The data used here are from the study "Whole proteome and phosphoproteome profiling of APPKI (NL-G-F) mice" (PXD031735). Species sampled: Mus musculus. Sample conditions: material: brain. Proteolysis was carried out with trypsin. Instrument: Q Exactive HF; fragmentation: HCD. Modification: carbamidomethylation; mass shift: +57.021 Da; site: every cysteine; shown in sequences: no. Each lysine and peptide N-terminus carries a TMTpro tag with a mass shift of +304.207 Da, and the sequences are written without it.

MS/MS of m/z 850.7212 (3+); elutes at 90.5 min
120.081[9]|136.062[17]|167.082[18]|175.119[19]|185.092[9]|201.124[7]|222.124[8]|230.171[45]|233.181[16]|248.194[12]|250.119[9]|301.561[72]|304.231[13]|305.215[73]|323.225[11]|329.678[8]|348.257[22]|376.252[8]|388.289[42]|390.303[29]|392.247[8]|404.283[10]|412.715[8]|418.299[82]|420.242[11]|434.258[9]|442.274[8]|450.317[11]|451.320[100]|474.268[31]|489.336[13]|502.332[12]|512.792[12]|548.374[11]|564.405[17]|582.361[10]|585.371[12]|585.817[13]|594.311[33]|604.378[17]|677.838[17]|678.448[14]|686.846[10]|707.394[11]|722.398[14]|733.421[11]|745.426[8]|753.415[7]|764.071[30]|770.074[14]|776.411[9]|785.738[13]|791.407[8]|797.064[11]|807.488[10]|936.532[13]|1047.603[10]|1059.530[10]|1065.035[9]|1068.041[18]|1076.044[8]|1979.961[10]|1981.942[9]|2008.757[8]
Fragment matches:
451.320,y1
564.405,y2
678.448,y3
807.488,y4
936.532,y5
418.299,b1
604.378,b2
733.421,b3
390.303,a1
305.215,whole tag
Candidates:
1) LWES(ph)M(ox)ERS(ph)DEENLK [99%]
Modifications: phosphorylation on S4, oxidation on M5 and phosphorylation on S8; Calculated mass: 2549.1407 Da; Precursor mass error: +0.4 ppm; Intensity explained: 32%; Source protein: Pleckstrin homology-like domain family B member 1 (Phldb1, Q6PDH0); Location: 680-693; Observed mass: 2549.142 Da